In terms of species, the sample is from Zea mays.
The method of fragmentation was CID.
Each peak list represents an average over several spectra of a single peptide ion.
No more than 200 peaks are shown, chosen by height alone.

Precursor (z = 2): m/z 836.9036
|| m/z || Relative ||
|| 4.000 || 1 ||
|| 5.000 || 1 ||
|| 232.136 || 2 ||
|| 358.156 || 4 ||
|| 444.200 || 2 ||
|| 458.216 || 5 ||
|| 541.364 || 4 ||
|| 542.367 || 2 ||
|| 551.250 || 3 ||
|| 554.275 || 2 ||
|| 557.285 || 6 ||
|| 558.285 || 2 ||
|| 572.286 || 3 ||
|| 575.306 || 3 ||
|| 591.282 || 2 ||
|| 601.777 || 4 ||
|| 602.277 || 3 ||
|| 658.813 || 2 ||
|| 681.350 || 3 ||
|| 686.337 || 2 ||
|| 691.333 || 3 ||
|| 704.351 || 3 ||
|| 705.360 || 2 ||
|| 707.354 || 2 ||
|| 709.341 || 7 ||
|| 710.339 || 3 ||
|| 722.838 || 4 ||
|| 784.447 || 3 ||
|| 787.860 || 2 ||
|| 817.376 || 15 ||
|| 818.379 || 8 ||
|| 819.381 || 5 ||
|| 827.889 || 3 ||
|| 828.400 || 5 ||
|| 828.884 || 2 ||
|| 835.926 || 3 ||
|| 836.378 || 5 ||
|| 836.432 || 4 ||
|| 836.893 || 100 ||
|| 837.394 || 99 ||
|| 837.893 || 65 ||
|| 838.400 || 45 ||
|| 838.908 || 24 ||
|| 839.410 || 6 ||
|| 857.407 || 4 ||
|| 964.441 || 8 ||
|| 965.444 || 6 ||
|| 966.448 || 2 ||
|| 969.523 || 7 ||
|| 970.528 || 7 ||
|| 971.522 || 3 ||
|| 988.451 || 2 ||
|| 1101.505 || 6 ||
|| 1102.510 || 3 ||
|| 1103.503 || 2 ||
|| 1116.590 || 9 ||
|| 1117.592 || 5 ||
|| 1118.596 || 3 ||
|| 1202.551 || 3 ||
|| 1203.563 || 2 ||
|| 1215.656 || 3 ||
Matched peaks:
232.136 → y2
358.156 → b3
551.250 → y9^2+
554.275 → b5-H2O
572.286 → b5
591.282 → y5
601.777 → y10^2+
602.277 → y10^2+ M+1
681.350 → a6
691.333 → b6-H2O
709.341 → b6
710.339 → b6 M+1
722.838 → y12^2+
817.376 → y7
818.379 → y7 M+1
819.381 → y7 M+2
827.889 → parent-H2O^2+
828.400 → parent-H2O^2+ M+1
836.893 → parent^2+
837.394 → parent^2+ M+1
837.893 → parent^2+ M+2
838.400 → parent^2+ M+3
964.441 → y8
965.444 → y8 M+1
966.448 → y8 M+2
1101.505 → y9
1102.510 → y9 M+1
1103.503 → y9 M+2
1202.551 → y10
1203.563 → y10 M+1
Top candidate: VEEITHFPEMLDGR
Estimated confidence: firm
Calculated monoisotopic mass: 1671.7927 Da
Order taken from the database: V1-E2, P8-E9, M10-D12, G13-R14